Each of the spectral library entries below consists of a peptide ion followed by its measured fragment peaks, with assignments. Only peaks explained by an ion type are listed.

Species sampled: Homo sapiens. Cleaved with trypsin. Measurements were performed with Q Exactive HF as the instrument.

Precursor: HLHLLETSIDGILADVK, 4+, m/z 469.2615
110.070 17 H immonium
129.101 28 y1-H2O
130.085 10 y1-NH3
147.112 48 y1
157.132 11 internal LA-CO
185.127 11 internal LA
229.117 10 internal ID
246.179 82 y2
251.148 24 b2
273.166 10 y5 2+
286.137 10 internal IDG
300.153 53 internal LAD
307.690 13 b5 2+
361.207 17 y3
370.197 20 b3-H2O
372.210 46 b6 2+
388.207 16 b3
413.728 28 b7-H2O 2+
422.731 29 b7 2+
432.242 58 y4
457.246 50 b8-H2O 2+
466.248 23 b8 2+
501.286 31 b4
545.325 100 y5
580.305 17 b10 2+
614.372 29 b5
715.426 11 y7
743.413 26 b6
913.477 23 b8-H2O
931.493 13 b8
Conf.: 90%